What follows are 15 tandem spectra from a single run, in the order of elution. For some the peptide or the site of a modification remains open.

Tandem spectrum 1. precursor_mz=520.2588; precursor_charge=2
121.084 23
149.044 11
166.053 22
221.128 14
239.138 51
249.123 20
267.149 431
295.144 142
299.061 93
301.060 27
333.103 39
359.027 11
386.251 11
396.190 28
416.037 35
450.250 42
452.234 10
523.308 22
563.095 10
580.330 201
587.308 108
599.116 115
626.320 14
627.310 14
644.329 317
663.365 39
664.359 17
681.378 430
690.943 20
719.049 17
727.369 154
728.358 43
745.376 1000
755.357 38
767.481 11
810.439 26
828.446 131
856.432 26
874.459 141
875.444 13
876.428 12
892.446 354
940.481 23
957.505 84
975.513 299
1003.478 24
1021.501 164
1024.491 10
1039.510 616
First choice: FFTGHRKM[Oxidation]
P(correct): 0.98
Peak assignments: 166.053 (y1), 450.250 (y3), 587.308 (y4), 644.329 (y5), 745.376 (y6), 892.446 (y7), 295.144 (b2), 396.190 (b3), 874.459 (b7), 386.251 (y3-CH4SO), 523.308 (y4-CH4SO), 580.330 (y5-CH4SO), 681.378 (y6-CH4SO), 727.369 (y6-H2O), 828.446 (y7-CH4SO), 728.358 (b6-H2O), 267.149 (a2), 1039.510 (prec), 221.128 (internal FT-CO), 249.123 (internal FT), 452.234 (internal TGHR)

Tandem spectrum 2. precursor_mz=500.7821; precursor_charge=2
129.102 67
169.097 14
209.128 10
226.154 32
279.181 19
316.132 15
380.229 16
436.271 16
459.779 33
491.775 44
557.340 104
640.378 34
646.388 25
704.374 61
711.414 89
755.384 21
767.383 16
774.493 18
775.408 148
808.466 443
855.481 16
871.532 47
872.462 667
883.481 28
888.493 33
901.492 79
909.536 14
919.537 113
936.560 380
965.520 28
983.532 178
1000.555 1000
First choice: KPAM[Oxidation]PRSVV
P(correct): 0.99
Peak assignments: 557.340 (y5), 704.374 (y6), 775.408 (y7), 872.462 (y8), 226.154 (b2), 883.481 (b8), 640.378 (y6-CH4SO), 711.414 (y7-CH4SO), 808.466 (y8-CH4SO), 209.128 (b2-NH3), 279.181 (b3-H2O), 380.229 (b4-CH4SO), 767.383 (b7-NH3), 855.481 (a8), 491.775 (prec-H2O^2+), 1000.555 (prec), 316.132 (internal PAM[Oxidation])

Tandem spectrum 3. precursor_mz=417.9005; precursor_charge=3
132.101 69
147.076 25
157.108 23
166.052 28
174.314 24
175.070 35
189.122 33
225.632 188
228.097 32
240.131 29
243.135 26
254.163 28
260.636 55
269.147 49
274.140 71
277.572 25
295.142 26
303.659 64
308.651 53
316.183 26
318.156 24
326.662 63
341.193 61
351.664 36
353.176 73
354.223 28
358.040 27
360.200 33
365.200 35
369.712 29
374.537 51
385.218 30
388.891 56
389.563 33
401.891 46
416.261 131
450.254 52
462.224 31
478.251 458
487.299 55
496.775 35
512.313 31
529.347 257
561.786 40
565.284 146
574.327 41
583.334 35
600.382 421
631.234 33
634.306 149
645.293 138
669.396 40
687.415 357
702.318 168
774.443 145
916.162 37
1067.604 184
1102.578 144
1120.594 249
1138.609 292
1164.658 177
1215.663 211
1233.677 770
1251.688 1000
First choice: SPRHSSALRQL
P(correct): 0.99
Peak assignments: 132.101 (y1), 416.261 (y3), 529.347 (y4), 600.382 (y5), 687.415 (y6), 774.443 (y7), 1067.604 (y9), 1164.658 (y10), 388.891 (y10^3+), 341.193 (b3), 478.251 (b4), 565.284 (b5), 326.662 (b6^2+), 496.775 (b9^2+), 1120.594 (b10), 243.135 (y2-NH3), 512.313 (y4-NH3), 669.396 (y6-H2O), 274.140 (b5-H2O^2+), 634.306 (b6-H2O), 353.176 (b7-H2O^2+), 1102.578 (b10-H2O), 450.254 (a4), 1251.688 (prec), 147.076 (internal SS-CO), 175.070 (internal SS), 254.163 (internal PR)

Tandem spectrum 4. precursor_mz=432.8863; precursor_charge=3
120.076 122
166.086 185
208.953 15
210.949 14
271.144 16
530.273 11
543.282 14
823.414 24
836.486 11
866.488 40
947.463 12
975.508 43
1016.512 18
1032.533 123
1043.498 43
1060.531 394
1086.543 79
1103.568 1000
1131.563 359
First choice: RPQGTRGSYGAF
P(correct): 0.70
Peak assignments: 166.086 (y1), 1043.498 (y10), 1060.531 (b10), 1131.563 (b11), 823.414 (b8-NH3), 1032.533 (a10), 1103.568 (a11)

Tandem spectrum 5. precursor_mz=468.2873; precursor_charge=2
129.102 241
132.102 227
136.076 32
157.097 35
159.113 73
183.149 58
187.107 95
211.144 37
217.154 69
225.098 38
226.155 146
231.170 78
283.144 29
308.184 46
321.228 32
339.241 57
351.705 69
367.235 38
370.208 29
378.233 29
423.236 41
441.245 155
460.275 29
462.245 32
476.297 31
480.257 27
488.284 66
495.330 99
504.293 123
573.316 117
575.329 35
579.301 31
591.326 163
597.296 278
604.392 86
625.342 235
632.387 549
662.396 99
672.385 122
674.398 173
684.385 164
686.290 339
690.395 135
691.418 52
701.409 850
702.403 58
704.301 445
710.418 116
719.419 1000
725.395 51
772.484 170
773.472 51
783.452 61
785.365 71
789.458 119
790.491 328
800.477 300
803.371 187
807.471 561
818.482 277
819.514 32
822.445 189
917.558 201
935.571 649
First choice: KPIGVHSVV
P(correct): 0.99
Peak assignments: 217.154 (y2), 441.245 (y4), 710.418 (y7), 807.471 (y8), 226.155 (b2), 339.241 (b3), 495.330 (b5), 632.387 (b6), 719.419 (b7), 818.482 (b8), 423.236 (y4-H2O), 789.458 (y8-H2O), 321.228 (b3-H2O), 308.184 (b6-NH3^2+), 701.409 (b7-H2O), 800.477 (b8-H2O), 604.392 (a6), 790.491 (a8), 935.571 (prec), 129.102 (internal GV-CO), 157.097 (internal GV), 159.113 (internal SV-CO), 183.149 (internal PI-CO), 187.107 (internal SV), 211.144 (internal PI), 225.098 (internal HS), 367.235 (internal PIGV), 504.293 (internal PIGVH), 591.326 (internal PIGVHS)

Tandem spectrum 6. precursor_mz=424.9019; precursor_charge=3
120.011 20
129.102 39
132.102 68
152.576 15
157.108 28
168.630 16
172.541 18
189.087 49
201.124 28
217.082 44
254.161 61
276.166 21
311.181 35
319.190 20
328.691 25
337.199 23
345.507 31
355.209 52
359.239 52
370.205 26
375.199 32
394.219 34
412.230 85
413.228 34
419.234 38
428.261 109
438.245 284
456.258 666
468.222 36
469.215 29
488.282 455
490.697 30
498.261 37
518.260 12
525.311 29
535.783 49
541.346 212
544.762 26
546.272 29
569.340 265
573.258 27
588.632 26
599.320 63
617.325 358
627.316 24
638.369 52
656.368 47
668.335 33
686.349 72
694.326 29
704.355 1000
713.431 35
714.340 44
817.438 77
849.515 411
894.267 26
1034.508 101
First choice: RPTTLSEERAL
P(correct): 0.99
Peak assignments: 132.102 (y1), 359.239 (y3), 488.282 (y4), 617.325 (y5), 704.355 (y6), 817.438 (y7), 254.161 (b2), 355.209 (b3), 456.258 (b4), 569.340 (b5), 656.368 (b6), 328.691 (b6^2+), 535.783 (b9^2+), 599.320 (y5-H2O), 686.349 (y6-H2O), 337.199 (b3-H2O), 438.245 (b4-H2O), 276.166 (b5-H2O^2+), 428.261 (a4), 541.346 (a5), 189.087 (internal SE-CO), 201.124 (internal LS), 217.082 (internal SE)

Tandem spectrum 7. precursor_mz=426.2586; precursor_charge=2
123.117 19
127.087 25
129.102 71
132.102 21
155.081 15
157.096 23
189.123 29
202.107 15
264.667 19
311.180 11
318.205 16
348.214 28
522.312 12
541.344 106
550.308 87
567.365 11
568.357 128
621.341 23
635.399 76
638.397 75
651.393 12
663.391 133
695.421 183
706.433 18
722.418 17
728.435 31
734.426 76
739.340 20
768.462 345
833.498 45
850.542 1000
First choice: GPRPAAIAV
P(correct): 0.90
Peak assignments: 189.123 (y2), 155.081 (b2), 311.180 (b3), 550.308 (b6), 663.391 (b7), 734.426 (b8), 127.087 (a2), 522.312 (a6), 635.399 (a7), 706.433 (a8)

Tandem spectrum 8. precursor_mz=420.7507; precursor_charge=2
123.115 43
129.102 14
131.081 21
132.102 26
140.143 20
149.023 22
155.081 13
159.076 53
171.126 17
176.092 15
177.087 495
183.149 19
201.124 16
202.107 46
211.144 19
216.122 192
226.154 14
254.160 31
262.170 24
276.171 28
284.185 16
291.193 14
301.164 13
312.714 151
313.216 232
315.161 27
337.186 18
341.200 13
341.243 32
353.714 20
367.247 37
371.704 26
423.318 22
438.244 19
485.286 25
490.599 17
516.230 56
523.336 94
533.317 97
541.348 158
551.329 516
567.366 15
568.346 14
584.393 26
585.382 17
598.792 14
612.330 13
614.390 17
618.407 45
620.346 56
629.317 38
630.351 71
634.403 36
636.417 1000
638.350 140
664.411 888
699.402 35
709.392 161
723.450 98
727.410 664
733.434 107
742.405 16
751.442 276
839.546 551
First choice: LPRPSISA
P(correct): 0.90
Peak assignments: 177.087 (y2), 630.351 (y6), 727.410 (y7), 211.144 (b2), 367.247 (b3), 551.329 (b5), 276.171 (b5^2+), 664.411 (b6), 751.442 (b7), 159.076 (y2-H2O), 709.392 (y7-H2O), 533.317 (b5-H2O), 733.434 (b7-H2O), 183.149 (a2), 523.336 (a5), 636.417 (a6), 723.450 (a7), 201.124 (internal SI), 254.160 (internal PR), 438.244 (internal PRPS)

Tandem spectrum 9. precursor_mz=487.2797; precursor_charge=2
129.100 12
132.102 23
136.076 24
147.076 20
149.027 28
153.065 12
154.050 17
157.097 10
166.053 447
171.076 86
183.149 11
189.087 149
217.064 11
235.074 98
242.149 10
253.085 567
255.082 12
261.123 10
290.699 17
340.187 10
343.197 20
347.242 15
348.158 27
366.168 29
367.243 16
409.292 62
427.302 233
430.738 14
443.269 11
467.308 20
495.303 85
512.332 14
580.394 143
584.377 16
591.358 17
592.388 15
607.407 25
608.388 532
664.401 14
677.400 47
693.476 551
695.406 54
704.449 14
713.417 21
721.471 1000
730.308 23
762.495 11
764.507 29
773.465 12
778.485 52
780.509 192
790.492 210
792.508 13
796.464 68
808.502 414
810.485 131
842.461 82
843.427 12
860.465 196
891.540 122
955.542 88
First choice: IPRGALLSM[Oxidation]
P(correct): 0.80
Close rivals: LPGRAILSM[Oxidation], 0.15
Peak assignments for the leading candidate: 166.053 (y1), 253.085 (y2), 366.168 (y3), 860.465 (y8), 430.738 (y8^2+), 367.243 (b3), 495.303 (b5), 608.388 (b6), 721.471 (b7), 808.502 (b8), 189.087 (y2-CH4SO), 235.074 (y2-H2O), 348.158 (y3-H2O), 796.464 (y8-CH4SO), 842.461 (y8-H2O), 591.358 (b6-NH3), 704.449 (b7-NH3), 790.492 (b8-H2O), 183.149 (a2), 467.308 (a5), 580.394 (a6), 693.476 (a7), 780.509 (a8), 242.149 (internal GAL)

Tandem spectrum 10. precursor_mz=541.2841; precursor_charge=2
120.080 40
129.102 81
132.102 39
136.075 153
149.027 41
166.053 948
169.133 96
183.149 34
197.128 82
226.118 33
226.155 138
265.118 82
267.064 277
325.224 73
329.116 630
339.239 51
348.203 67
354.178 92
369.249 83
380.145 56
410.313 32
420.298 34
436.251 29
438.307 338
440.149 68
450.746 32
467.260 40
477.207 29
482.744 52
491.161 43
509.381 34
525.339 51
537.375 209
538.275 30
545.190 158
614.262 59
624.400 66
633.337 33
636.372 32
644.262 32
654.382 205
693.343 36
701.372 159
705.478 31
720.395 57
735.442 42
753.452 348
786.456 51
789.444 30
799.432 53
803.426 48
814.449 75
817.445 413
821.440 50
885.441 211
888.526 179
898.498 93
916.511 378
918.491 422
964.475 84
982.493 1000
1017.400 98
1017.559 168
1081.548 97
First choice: VPKLVSEYM[Oxidation]
P(correct): 0.99
Peak assignments: 166.053 (y1), 329.116 (y2), 545.190 (y4), 644.262 (y5), 885.441 (y7), 982.493 (y8), 197.128 (b2), 325.224 (b3), 438.307 (b4), 537.375 (b5), 753.452 (b7), 916.511 (b8), 265.118 (y2-CH4SO), 440.149 (y3-H2O), 693.343 (y6-CH4SO), 821.440 (y7-CH4SO), 918.491 (y8-CH4SO), 964.475 (y8-H2O), 482.744 (y8-H2O^2+), 420.298 (b4-H2O), 735.442 (b7-H2O), 898.498 (b8-H2O), 169.133 (a2), 410.313 (a4), 509.381 (a5), 226.155 (internal PK), 339.239 (internal PKL), 380.145 (internal SEY), 525.339 (internal PKLVS), 654.382 (internal PKLVSE), 136.075 (imm(Y))

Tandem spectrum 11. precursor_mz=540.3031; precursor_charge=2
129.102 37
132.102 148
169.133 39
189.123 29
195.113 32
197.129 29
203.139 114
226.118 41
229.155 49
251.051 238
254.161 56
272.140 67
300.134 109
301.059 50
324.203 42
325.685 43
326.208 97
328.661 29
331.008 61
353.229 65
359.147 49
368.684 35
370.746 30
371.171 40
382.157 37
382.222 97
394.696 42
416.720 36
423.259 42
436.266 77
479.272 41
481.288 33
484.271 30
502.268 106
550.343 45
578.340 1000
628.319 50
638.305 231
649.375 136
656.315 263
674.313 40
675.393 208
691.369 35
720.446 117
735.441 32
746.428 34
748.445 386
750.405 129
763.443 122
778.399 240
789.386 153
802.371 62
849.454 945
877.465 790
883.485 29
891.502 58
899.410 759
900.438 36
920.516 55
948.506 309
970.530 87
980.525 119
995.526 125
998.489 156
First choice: VPPQRPMAAL
P(correct): 0.65
Close rivals: PVQRPPMALA, 0.10
Peak assignments for the leading candidate: 132.102 (y1), 203.139 (y2), 502.268 (y5), 883.485 (y8), 980.525 (y9), 197.129 (b2), 578.340 (b5), 675.393 (b6), 877.465 (b8), 948.506 (b9), 169.133 (a2), 550.343 (a5), 920.516 (a9), 382.222 (internal PQR), 479.272 (internal PPQR)

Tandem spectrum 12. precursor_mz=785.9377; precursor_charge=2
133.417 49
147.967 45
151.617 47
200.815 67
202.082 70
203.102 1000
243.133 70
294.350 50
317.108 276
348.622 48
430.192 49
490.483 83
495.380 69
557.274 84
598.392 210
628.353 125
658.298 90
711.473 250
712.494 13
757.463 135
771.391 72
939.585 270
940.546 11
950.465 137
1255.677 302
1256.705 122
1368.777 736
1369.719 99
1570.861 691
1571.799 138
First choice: SNDIEVLKKIDIPS
P(correct): 0.99
Peak assignments: 203.102 (y2), 202.082 (b2), 317.108 (b3), 430.192 (b4), 658.298 (b6), 771.391 (b7), 1255.677 (b11), 628.353 (b11^2+), 1368.777 (b12), 1570.861 (prec), 243.133 (internal IE)

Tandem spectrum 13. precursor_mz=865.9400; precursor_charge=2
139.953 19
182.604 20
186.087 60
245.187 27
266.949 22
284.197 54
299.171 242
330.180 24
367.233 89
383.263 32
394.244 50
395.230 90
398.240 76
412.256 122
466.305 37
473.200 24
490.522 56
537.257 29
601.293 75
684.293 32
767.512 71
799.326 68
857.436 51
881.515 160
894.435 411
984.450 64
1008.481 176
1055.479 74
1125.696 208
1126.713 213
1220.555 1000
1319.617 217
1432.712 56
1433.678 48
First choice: QGLIVPDNPPYDKGAF
P(correct): 0.90
Peak assignments: 894.435 (y8), 1008.481 (y9), 1220.555 (y11), 1319.617 (y12), 1432.712 (y13), 186.087 (b2), 299.171 (b3), 412.256 (b4), 394.244 (b4-H2O), 395.230 (b4-NH3), 857.436 (prec-NH3^2+), 284.197 (internal GLI), 383.263 (internal GLIV), 473.200 (internal PPYD)

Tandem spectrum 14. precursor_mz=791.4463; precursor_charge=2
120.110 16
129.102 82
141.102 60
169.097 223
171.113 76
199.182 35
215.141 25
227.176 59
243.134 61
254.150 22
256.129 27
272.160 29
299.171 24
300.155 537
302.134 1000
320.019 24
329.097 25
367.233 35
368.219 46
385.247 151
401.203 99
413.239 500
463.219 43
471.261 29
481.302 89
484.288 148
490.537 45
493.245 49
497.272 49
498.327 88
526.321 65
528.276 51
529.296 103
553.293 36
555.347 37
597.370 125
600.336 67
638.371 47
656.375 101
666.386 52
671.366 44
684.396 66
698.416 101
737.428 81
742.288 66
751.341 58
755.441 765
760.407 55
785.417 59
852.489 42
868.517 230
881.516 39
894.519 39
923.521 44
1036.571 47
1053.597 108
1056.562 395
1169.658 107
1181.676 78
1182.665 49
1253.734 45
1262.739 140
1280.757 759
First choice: LGELIGTLNAAKVPAD
P(correct): 0.99
Peak assignments: 302.134 (y3), 401.203 (y4), 529.296 (y5), 600.336 (y6), 671.366 (y7), 785.417 (y8), 1056.562 (y11), 1169.658 (y12), 171.113 (b2), 300.155 (b3), 413.239 (b4), 526.321 (b5), 684.396 (b7), 1053.597 (b11), 1181.676 (b12), 1280.757 (b13), 666.386 (b7-H2O), 1036.571 (b11-NH3), 1262.739 (b13-H2O), 272.160 (a3), 385.247 (a4), 498.327 (a5), 141.102 (internal PA-CO), 169.097 (internal PA), 199.182 (internal LI-CO), 215.141 (internal TL), 227.176 (internal LI), 243.134 (internal EL), 299.171 (internal LNA)

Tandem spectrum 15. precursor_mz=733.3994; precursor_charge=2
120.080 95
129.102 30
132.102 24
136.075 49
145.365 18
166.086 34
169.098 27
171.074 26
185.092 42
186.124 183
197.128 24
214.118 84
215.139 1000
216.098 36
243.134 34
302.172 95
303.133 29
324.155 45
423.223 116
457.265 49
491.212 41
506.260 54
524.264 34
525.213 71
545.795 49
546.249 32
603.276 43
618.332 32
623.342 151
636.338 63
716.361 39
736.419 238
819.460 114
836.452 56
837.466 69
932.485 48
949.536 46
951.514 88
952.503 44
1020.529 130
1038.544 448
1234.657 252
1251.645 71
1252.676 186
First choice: NVPPEVTVLTNSPV
P(correct): 0.90
Peak assignments: 215.139 (y2), 302.172 (y3), 1252.676 (y12), 214.118 (b2), 636.338 (b6), 836.452 (b8), 949.536 (b9), 197.128 (y2-H2O), 1234.657 (y12-H2O), 186.124 (a2), 185.092 (internal SP), 216.098 (internal TN), 303.133 (internal TNS), 324.155 (internal PPE), 423.223 (internal VPPE), 623.342 (internal PPEVTV)

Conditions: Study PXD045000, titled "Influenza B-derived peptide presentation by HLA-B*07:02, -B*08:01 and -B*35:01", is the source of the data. Biological source: Homo sapiens. The sample: strain: C1R.B*07:02; material: B-lymphoblastoid cells; genotype: transfected with HLA-B*07:02; treatment: uninfected; extract: HLA class I peptides immunopurified with W6/32 antibody; fraction: pool 2. Protease digestion: not performed. Mass spectrometer used: Q Exactive.